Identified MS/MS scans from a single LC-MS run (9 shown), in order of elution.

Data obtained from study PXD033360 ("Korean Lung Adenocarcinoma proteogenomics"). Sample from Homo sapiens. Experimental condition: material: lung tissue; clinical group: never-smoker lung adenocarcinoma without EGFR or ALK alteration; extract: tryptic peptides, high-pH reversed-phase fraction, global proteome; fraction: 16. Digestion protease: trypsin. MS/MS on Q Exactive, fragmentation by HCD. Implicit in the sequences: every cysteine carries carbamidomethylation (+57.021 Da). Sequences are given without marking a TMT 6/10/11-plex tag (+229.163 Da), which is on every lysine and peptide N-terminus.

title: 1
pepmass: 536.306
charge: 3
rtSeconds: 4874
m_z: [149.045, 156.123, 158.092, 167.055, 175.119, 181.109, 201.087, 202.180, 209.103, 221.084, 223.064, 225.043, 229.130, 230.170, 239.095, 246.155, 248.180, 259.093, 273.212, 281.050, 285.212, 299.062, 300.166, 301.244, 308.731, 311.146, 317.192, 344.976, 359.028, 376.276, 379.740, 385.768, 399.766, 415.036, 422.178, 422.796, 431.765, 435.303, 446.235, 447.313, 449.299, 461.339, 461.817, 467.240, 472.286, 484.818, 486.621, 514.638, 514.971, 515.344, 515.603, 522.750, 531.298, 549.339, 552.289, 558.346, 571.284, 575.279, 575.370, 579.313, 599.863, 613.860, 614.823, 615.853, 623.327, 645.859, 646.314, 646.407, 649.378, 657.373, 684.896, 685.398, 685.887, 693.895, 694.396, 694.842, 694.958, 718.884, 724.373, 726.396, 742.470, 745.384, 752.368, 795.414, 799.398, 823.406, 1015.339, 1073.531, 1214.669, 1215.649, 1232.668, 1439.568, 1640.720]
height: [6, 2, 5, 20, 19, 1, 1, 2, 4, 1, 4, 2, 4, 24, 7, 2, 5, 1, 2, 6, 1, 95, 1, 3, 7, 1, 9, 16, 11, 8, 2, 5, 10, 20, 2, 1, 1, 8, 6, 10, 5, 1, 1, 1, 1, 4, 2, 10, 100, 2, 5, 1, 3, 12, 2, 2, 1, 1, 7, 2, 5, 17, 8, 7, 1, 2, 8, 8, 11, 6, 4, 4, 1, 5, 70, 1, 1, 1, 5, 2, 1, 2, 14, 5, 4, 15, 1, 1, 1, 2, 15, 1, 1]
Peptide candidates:
1. M(+15.99)KQVAEEAAR: 0.90
Elemental formula: C62[13C]8H121N17[15N]2O21S; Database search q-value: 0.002; Taxon: Homo sapiens
What each peak is: 158.09 (y1-NH3) | 175.12 (y1) | 229.13 (y2-NH3) | 230.17 (tag ion) | 246.16 (y2) | 300.17 (y3-NH3) | 317.19 (y3) | 431.77 (b3^2+) | 446.24 (y4) | 514.97 (prec-CH4SO^3+) | 575.28 (y5) | 615.85 (y9^2+) | 645.86 (b7^2+) | 646.31 (y6) | 745.38 (y7)

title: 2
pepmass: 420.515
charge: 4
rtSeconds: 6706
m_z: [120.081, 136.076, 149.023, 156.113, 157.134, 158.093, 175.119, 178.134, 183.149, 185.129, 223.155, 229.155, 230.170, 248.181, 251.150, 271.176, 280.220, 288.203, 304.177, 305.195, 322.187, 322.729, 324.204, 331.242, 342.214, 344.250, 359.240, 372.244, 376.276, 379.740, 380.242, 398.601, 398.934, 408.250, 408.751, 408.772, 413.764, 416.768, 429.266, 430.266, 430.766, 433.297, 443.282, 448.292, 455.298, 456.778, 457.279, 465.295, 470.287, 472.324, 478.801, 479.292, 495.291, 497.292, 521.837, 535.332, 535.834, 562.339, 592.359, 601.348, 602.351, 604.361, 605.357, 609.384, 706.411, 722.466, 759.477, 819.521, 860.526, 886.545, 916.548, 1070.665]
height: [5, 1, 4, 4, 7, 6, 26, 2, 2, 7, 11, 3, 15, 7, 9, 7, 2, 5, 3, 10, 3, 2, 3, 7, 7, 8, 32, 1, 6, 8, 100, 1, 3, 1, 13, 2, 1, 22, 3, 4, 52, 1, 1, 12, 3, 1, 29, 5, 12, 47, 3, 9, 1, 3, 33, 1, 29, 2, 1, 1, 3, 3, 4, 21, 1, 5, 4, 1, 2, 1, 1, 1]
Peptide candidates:
1. KGDTPLHIAIR: 0.99
Elemental formula: C70[13C]8H133N19[15N]2O19; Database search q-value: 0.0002; Taxon: Homo sapiens
What each peak is: 157.13 (internal-IA-CO) | 158.09 (y1-NH3) | 175.12 (y1) | 185.13 (internal-IA) | 223.16 (internal-LH-CO) | 230.17 (tag ion) | 251.15 (internal-LH) | 271.18 (y2-NH3) | 288.20 (y2) | 305.20 (y5^2+) | 322.19 (internal-HIA) | 322.73 (b2^2+) | 342.21 (y3-NH3) | 359.24 (y3) | 380.24 (b3^2+) | 430.77 (b4^2+) | 455.30 (y4-NH3) | 470.29 (b5-H2O^2+) | 472.32 (y4) | 479.29 (b5^2+) | 535.83 (b6^2+) | 592.36 (y5-NH3) | 604.36 (b7^2+) | 609.38 (y5) | 722.47 (y6) | 759.48 (b3) | 819.52 (y7) | 860.53 (b4) | 1070.67 (b6)

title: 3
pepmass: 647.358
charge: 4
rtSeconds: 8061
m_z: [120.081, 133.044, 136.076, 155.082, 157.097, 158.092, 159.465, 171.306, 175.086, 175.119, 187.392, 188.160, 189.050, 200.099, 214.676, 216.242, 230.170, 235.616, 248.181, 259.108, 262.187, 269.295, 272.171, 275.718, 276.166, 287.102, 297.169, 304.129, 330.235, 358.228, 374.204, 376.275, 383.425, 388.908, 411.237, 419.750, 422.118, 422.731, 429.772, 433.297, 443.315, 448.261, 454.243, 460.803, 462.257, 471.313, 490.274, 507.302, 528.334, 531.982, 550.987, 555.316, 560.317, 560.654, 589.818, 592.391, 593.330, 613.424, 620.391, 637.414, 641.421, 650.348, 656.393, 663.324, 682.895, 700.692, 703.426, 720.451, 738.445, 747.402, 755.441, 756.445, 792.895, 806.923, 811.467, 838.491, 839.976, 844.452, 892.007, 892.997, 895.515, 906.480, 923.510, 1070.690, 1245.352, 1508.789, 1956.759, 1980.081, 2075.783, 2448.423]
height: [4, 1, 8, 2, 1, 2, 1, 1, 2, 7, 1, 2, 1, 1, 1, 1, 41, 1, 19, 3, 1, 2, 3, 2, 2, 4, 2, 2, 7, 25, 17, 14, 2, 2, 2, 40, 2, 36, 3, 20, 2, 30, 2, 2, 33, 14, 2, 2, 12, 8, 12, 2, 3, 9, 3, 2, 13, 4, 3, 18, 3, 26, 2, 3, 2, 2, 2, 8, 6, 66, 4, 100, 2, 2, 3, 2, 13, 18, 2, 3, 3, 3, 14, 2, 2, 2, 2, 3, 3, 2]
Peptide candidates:
1. QIGIDPPRGVLM(+15.99)YGPPGCGK: 0.90
Elemental formula: C109[13C]8H190N28[15N]2O31S2; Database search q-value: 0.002; Taxon: Homo sapiens
What each peak is: 133.04 (C(cam) immonium) | 136.08 (Y immonium) | 155.08 (internal-GP) | 157.10 (internal-GV) | 230.17 (tag ion) | 297.17 (y3^2+) | 330.24 (a1) | 358.23 (b1) | 374.20 (y5^2+) | 376.28 (y1) | 422.73 (y6^2+) | 433.30 (y2) | 443.32 (a2) | 471.31 (b2) | 507.30 (internal-PPRGV) | 528.33 (b3) | 593.33 (y3) | 613.42 (a4) | 620.39 (internal-PPRGVL) | 641.42 (b4) | 650.35 (y4) | 747.40 (y5) | 756.45 (b5) | 844.45 (y6)

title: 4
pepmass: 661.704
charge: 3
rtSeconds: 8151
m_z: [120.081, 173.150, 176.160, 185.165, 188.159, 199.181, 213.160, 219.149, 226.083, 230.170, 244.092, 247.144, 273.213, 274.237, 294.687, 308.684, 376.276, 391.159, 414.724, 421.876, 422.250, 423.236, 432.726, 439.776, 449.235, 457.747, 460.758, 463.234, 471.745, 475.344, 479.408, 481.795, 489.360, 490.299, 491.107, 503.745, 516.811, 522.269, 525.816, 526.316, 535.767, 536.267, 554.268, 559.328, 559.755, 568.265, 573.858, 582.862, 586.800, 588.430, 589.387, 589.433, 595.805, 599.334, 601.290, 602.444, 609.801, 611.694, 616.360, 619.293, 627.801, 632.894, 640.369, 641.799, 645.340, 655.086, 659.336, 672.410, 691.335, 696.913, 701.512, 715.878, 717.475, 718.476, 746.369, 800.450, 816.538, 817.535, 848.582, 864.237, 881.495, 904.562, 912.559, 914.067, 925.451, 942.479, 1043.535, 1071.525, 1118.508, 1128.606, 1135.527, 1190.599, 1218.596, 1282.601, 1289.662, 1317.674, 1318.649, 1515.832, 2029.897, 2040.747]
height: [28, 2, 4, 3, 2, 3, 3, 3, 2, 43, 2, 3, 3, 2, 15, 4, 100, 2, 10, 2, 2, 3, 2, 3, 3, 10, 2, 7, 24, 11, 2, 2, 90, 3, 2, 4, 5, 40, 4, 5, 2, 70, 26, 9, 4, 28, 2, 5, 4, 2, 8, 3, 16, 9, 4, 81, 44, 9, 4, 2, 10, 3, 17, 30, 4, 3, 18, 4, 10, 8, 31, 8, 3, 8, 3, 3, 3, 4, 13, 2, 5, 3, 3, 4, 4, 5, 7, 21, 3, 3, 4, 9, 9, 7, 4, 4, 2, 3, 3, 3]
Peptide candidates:
1. RTEM(+15.99)ENEFVLIK: 0.99
Elemental formula: C82[13C]8H149N19[15N]2O26S; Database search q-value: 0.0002; Taxon: Homo sapiens
What each peak is: 120.08 (F immonium) | 185.17 (internal-VL-CO) | 213.16 (internal-VL) | 219.15 (internal-FV-CO) | 226.08 (internal-EN-H2O) | 230.17 (tag ion) | 244.09 (internal-EN) | 247.14 (internal-FV) | 308.68 (b3^2+) | 376.28 (y1) | 391.16 (internal-NEF) | 489.36 (y2) | 503.75 (b6^2+) | 559.76 (b7-NH3^2+) | 568.27 (b7^2+) | 599.33 (b3-NH3) | 602.44 (y3) | 616.36 (b3) | 640.37 (prec-CH4SO^3+) | 641.80 (b8^2+) | 691.34 (b9^2+) | 701.51 (y4) | 746.37 (b4-NH3) | 848.58 (y5) | 942.48 (b6-CH4SO) | 1071.53 (b7-CH4SO) | 1118.51 (b7-NH3) | 1135.53 (b7) | 1218.60 (b8-CH4SO) | 1282.60 (b8)

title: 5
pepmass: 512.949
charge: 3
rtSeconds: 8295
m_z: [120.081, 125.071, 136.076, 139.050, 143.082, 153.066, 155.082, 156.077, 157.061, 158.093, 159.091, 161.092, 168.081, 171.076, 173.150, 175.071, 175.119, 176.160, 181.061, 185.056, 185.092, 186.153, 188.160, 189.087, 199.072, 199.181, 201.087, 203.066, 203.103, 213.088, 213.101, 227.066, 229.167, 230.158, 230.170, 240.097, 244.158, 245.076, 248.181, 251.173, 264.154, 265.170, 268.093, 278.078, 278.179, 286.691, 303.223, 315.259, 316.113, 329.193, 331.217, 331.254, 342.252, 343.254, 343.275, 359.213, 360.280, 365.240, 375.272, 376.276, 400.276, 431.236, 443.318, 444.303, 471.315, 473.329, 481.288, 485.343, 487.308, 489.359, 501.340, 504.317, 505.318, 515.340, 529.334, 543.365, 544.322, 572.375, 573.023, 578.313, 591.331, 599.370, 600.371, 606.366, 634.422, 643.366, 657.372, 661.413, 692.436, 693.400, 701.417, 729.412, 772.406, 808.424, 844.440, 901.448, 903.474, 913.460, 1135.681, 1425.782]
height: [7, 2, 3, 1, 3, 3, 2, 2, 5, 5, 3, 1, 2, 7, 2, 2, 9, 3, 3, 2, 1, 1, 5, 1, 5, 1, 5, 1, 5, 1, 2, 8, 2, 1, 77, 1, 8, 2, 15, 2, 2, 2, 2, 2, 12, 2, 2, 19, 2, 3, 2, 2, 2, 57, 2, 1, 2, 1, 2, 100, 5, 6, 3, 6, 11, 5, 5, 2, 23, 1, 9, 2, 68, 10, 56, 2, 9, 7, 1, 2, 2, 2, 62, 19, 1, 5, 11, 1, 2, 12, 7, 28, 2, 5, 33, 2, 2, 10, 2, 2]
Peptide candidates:
1. LWAEDSTEK: 0.99
Elemental formula: C63[13C]8H111N13[15N]2O22; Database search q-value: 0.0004; Taxon: Homo sapiens
What each peak is: 159.09 (W immonium) | 161.09 (internal-ST-CO) | 171.08 (internal-ST-H2O) | 175.07 (internal-DS-CO) | 185.06 (internal-DS-H2O) | 189.09 (internal-ST) | 201.09 (internal-AE) | 203.07 (internal-DS) | 227.07 (internal-ED-H2O) | 230.17 (tag ion) | 244.16 (y2-H2O^2+) | 245.08 (internal-ED) | 315.26 (a1) | 316.11 (internal-AED) | 343.25 (b1) | 376.28 (y1) | 487.31 (y2-H2O) | 501.34 (a2) | 505.32 (y2) | 529.33 (b2) | 572.38 (a3) | 600.37 (b3) | 606.37 (y3) | 693.40 (y4) | 701.42 (a4) | 729.41 (b4) | 808.42 (y5) | 844.44 (b5) | 913.46 (b6-H2O)

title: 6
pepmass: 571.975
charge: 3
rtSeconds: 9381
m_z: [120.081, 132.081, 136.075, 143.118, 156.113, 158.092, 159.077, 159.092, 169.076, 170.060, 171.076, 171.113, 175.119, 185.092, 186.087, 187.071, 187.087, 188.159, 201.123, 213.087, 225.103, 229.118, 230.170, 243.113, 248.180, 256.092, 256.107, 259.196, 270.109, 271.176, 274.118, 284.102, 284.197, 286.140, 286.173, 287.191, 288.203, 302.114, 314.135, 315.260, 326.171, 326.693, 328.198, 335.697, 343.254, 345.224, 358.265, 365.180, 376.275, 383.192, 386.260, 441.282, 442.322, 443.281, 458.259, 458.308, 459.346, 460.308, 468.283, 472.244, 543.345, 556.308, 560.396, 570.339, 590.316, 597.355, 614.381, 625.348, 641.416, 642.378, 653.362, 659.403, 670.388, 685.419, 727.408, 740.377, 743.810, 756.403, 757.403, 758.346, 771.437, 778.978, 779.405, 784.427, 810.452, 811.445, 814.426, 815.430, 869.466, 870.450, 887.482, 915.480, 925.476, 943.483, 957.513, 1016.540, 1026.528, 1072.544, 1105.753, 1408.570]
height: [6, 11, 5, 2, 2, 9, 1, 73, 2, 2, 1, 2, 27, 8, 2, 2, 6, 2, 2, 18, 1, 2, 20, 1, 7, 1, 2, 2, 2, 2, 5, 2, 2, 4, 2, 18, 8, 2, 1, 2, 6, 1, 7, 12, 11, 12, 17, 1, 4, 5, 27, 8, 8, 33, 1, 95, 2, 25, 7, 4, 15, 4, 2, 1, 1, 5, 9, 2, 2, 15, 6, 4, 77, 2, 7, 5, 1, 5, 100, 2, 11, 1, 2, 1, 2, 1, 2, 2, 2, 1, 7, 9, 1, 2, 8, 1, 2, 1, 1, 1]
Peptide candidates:
1. GVGQADWTPDLGLR: 0.99
Elemental formula: C73[13C]4H121N20[15N]O23; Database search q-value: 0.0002; Taxon: Homo sapiens
What each peak is: 143.12 (internal-LG-CO) | 158.09 (y1-NH3) | 159.08 (internal-AD-CO) | 159.09 (W immonium) | 171.11 (internal-LG) | 175.12 (y1) | 185.09 (internal-PD-CO) | 186.09 (internal-GQ) | 187.07 (internal-AD) | 201.12 (internal-DL-CO) | 213.09 (internal-PD) | 229.12 (internal-DL) | 230.17 (tag ion) | 259.20 (a1) | 271.18 (y2-NH3) | 274.12 (internal-DW-CO) | 284.20 (internal-LGL) | 286.14 (internal-DLG) | 287.19 (b1) | 288.20 (y2) | 302.11 (internal-DW) | 314.14 (internal-TPD) | 326.17 (internal-PDL) | 326.69 (y6-H2O^2+) | 328.20 (y3-NH3) | 335.70 (y6^2+) | 345.22 (y3) | 358.27 (a2) | 383.19 (internal-PDLG) | 386.26 (b2) | 441.28 (y4-NH3) | 443.28 (b3) | 458.31 (y4) | 556.31 (y5-NH3) | 614.38 (a5) | 625.35 (b5-NH3) | 642.38 (b5) | 653.36 (y6-NH3) | 670.39 (y6) | 740.38 (b6-NH3) | 757.40 (b6) | 771.44 (y7) | 925.48 (b7-H2O) | 943.48 (b7) | 957.51 (y8) | 1026.53 (b8-H2O) | 1072.54 (y9)

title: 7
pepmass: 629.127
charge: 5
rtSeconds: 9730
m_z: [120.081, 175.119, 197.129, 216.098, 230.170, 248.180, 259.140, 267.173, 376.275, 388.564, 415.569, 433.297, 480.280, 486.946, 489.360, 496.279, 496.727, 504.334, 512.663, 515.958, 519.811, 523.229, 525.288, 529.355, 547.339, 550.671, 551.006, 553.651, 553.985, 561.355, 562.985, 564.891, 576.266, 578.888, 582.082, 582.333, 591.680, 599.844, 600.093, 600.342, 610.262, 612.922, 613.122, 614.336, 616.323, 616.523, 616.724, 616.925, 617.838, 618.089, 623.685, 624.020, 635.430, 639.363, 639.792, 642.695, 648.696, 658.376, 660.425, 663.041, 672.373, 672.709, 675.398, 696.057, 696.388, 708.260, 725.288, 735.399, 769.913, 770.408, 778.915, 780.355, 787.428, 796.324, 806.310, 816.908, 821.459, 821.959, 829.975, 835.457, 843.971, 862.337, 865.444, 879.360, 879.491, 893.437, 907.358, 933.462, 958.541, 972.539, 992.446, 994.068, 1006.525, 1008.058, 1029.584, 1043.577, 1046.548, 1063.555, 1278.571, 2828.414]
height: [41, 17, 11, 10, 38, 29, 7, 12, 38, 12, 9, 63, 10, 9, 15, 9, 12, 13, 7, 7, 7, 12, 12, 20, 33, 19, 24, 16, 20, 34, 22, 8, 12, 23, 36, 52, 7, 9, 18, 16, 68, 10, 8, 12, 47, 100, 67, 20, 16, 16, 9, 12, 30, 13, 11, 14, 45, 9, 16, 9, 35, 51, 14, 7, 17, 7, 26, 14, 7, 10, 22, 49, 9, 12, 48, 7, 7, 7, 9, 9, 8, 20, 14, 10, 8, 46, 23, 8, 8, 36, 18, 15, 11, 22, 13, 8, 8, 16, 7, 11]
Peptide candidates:
1. FRPSLEERLESIISGAALM(+15.99)ADSSCTR: 0.90
Elemental formula: C129[13C]4H222N37[15N]O45S2; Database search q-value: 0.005
What each peak is: 120.08 (F immonium) | 175.12 (y1) | 216.10 (internal-SGA) | 230.17 (tag ion) | 259.14 (y2-NH3) | 267.17 (b2^2+) | 415.57 (b8^3+) | 480.28 (b6^2+) | 496.28 (b10^3+) | 523.23 (y4) | 525.29 (b11^3+) | 562.99 (b12^3+) | 610.26 (y5) | 614.34 (b8-NH3^2+) | 616.32 (prec-CH4SO^5+) | 616.52 (prec-CH4SO^5+ isotope) | 616.72 (prec-CH4SO^5+ 2nd isotope) | 616.93 (prec-CH4SO^5+ 3rd isotope) | 648.70 (b15^3+) | 672.37 (b16^3+) | 672.71 (b16^3+ isotope) | 696.06 (b17^3+) | 696.39 (b17^3+ isotope) | 708.26 (y6-NH3) | 725.29 (y6) | 735.40 (b10-NH3^2+) | 778.92 (b11-NH3^2+) | 787.43 (b11^2+) | 796.32 (y7) | 835.46 (b12-NH3^2+) | 843.97 (b12^2+) | 879.36 (y8-CH4SO) | 972.54 (b15^2+) | 992.45 (y9-CH4SO) | 1008.06 (b16^2+) | 1043.58 (b17^2+) | 1278.57 (y13-CH4SO)
Looks chimeric with: GECFGLLGFNGAGK/3 at m/z 629.01, with 376.28 (y1) | 433.30 (y2) | 504.33 (y3) | 561.36 (y4) | 576.27 (b3) | 675.40 (y5) | 780.36 (b5) | 879.49 (y7) | 893.44 (b6) | 1006.53 (b7)

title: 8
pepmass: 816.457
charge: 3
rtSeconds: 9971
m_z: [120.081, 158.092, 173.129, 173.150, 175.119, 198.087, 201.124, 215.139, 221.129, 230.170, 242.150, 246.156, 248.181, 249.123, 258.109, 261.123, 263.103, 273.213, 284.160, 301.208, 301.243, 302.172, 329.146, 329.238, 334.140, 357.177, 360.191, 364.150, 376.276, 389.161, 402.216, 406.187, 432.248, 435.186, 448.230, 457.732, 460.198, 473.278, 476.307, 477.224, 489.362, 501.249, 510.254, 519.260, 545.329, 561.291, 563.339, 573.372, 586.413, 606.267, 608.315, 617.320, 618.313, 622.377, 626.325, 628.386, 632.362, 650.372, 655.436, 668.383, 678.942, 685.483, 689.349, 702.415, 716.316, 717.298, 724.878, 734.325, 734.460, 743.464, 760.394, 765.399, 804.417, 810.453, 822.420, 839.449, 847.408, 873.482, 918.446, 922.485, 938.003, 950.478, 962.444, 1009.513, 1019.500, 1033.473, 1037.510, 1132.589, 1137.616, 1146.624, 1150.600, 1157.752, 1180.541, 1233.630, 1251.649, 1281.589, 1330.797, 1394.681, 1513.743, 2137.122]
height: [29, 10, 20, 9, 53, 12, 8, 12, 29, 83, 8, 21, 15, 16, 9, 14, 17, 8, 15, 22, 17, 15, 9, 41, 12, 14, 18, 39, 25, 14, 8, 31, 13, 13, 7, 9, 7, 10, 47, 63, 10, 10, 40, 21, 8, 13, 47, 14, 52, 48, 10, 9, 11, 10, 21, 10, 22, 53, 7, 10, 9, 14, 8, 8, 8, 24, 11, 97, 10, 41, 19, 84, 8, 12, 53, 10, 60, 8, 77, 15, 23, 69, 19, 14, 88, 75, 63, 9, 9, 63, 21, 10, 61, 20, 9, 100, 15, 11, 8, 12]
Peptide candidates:
1. AMEGAGTDEKALIEILATR: 0.90
Elemental formula: C100[13C]8H185N25[15N]2O34S; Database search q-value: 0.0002; Taxon: Homo sapiens
What each peak is: 158.09 (y1-NH3) | 175.12 (y1) | 230.17 (tag ion) | 273.21 (a1) | 301.21 (b1) | 432.25 (b2) | 561.29 (b3) | 573.37 (y5) | 618.31 (b4) | 678.94 (y10^2+) | 689.35 (b5) | 702.42 (y6) | 724.88 (b10^2+) | 734.46 (y11-H2O^2+) | 743.46 (y11^2+) | 760.39 (b11^2+) | 810.45 (prec-H2O^3+) | 873.48 (b13^2+) | 938.00 (b14^2+) | 962.44 (b8)

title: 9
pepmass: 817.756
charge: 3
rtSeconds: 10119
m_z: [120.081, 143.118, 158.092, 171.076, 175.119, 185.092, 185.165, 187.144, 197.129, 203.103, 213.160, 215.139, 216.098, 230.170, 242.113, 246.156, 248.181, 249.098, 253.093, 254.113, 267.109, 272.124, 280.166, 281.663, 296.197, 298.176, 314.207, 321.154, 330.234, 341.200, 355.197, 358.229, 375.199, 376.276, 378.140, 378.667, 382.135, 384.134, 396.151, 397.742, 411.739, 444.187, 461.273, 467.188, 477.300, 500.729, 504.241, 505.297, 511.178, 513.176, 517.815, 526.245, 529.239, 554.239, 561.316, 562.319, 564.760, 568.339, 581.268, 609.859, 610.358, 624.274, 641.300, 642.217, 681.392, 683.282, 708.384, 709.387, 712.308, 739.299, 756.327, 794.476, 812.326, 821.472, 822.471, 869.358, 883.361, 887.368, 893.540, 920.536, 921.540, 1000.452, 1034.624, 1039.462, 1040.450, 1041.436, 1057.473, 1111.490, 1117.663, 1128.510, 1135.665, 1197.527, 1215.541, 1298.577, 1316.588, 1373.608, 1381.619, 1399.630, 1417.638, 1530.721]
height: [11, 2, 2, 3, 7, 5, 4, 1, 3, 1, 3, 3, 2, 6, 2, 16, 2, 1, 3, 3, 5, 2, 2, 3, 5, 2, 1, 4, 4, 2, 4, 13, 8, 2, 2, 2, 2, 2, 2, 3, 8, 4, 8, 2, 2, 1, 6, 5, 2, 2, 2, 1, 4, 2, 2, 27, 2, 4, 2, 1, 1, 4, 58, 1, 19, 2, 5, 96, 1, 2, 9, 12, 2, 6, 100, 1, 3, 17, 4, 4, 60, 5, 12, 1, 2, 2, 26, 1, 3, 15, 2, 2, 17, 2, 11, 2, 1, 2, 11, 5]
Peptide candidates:
1. QFGFIVLTTSAGIMDHEEAR: 0.99
Elemental formula: C106[13C]4H172N27[15N]O33S; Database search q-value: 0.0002; Taxon: Homo sapiens
What each peak is: 120.08 (F immonium) | 158.09 (y1-NH3) | 175.12 (y1) | 185.09 (internal-TT-H2O) | 185.17 (internal-IV-CO) | 187.14 (internal-LT-CO) | 197.13 (internal-LT-H2O) | 203.10 (internal-TT) | 213.16 (internal-IV) | 215.14 (internal-LT) | 216.10 (internal-SAG) | 230.17 (tag ion) | 246.16 (y2) | 249.10 (internal-HE-H2O) | 253.09 (internal-DH) | 267.11 (internal-HE) | 296.20 (internal-VLT-H2O) | 314.21 (internal-VLT) | 321.15 (y5^2+) | 330.23 (a1) | 358.23 (b1) | 375.20 (y3) | 378.14 (internal-HEE-H2O) | 378.67 (y6^2+) | 382.14 (internal-DHE) | 384.13 (internal-MDH) | 396.15 (internal-HEE) | 444.19 (y7^2+) | 467.19 (internal-HEEA) | 477.30 (a2) | 500.73 (y8^2+) | 504.24 (y4) | 505.30 (b2) | 511.18 (internal-DHEE) | 513.18 (internal-MDHE) | 529.24 (y9^2+) | 562.32 (b3) | 564.76 (y10^2+) | 624.27 (y5-NH3) | 641.30 (y5) | 681.39 (a4) | 709.39 (b4) | 739.30 (y6-NH3) | 756.33 (y6) | 794.48 (a5) | 822.47 (b5) | 869.36 (y7-H2O) | 887.37 (y7) | 893.54 (a6) | 921.54 (b6) | 1000.45 (y8) | 1034.62 (b7) | 1039.46 (y9-H2O) | 1040.45 (y9-NH3) | 1057.47 (y9) | 1111.49 (y10-NH3) | 1117.66 (b8-H2O) | 1128.51 (y10) | 1135.67 (b8) | 1197.53 (y11-H2O) | 1215.54 (y11) | 1298.58 (y12-H2O) | 1316.59 (y12) | 1399.63 (y13-H2O) | 1417.64 (y13) | 1530.72 (y14)